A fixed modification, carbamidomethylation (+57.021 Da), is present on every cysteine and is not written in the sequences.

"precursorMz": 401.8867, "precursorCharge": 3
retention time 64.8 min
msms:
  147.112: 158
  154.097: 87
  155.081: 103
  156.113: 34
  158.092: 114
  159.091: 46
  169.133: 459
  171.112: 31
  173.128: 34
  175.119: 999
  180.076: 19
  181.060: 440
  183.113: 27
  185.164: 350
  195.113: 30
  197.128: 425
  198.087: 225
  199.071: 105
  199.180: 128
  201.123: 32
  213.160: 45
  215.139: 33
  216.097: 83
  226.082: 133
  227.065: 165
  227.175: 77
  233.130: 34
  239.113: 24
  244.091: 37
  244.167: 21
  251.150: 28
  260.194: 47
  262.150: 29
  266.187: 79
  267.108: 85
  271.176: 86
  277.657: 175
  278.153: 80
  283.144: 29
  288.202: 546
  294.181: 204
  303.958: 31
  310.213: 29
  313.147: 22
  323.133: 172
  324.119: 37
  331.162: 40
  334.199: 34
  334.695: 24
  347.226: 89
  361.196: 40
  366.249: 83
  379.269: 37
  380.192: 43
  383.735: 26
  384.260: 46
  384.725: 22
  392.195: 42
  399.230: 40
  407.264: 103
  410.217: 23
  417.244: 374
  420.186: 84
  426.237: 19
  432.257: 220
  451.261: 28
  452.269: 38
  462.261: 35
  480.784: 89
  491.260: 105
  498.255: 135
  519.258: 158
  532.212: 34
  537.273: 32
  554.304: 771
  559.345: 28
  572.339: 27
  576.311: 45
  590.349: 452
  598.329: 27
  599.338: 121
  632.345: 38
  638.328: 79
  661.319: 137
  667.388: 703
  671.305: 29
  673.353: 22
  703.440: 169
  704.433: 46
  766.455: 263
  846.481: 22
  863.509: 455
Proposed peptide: QDPPVIHELR
Estimated probability: 0.99
Precursor error: -2.1 ppm; Explained intensity: 66%; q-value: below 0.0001; From protein: DnaJ homolog subfamily B member 4 (DNAJB4, Q9UDY4); Position in protein: 156-165; Species: Homo sapiens; Order taken from the database: Q1-D2
Assignments: 175.119 [y1], 554.304 [y4], 667.388 [y5], 288.202 [y2], 169.133 [internal PV-CO], 863.509 [y7], 197.128 [internal PV], 417.244 [y3], 185.164 [internal VI-CO], 766.455 [y6], 432.257 [y7²⁺], 294.181 [internal PPV], 277.657 [y4²⁺], 323.133 [b3-H2O], 227.065 [b2-NH3], 519.258 [b5-H2O], 226.082 [b2-H2O], 158.092 [y1-NH3], 407.264 [internal PPVI], 480.784 [y8²⁺], 271.176 [y2-NH3], 267.108 [internal HE], 420.186 [b4-H2O], 216.097 [a2], 213.160 [internal VI], 576.311 [internal PVIHE], 380.192 [internal IHE], 399.230 [y3-H2O], 632.345 [b6-H2O], 324.119 [b3-NH3], 244.091 [b2], 334.199 [y5²⁺], 195.113 [internal PP], 310.213 [internal PVI], 251.150 [internal IH], 383.735 [y6²⁺], 239.113 [internal HE-CO], 846.481 [y7-NH3], 313.147 [a3]

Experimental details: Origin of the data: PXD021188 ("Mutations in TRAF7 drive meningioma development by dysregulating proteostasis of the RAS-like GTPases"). The sample is from Homo sapiens. Protein digestion was performed with trypsin. The mass spectrometer used for acquisition was Q Exactive HF.